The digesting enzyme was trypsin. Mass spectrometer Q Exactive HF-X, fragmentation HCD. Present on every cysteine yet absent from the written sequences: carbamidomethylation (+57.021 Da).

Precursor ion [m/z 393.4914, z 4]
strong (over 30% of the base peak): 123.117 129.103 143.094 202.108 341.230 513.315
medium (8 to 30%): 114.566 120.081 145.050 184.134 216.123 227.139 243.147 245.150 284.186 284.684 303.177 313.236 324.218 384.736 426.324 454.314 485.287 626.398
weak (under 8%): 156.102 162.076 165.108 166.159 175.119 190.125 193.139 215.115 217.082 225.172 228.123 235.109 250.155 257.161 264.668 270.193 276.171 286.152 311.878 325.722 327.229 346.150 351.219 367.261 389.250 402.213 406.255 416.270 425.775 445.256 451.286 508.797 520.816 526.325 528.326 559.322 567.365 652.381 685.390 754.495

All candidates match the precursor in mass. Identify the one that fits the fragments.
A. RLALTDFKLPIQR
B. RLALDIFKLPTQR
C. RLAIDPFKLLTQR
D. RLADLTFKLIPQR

A (RLALTDFKLPIQR).

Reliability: 0.99
Peaks accounted for: {"513.315": "y4", "341.230": "b3", "626.398": "y5", "454.314": "b4", "303.177": "y2", "313.236": "a3", "120.081": "imm(F)", "257.161": "y4++", "175.119": "y1", "270.193": "b2", "754.495": "y6", "652.381": "b6-H2O", "286.152": "y2-NH3", "508.797": "y8++", "451.286": "y7++", "520.816": "b9-H2O++", "559.322": "y9++"}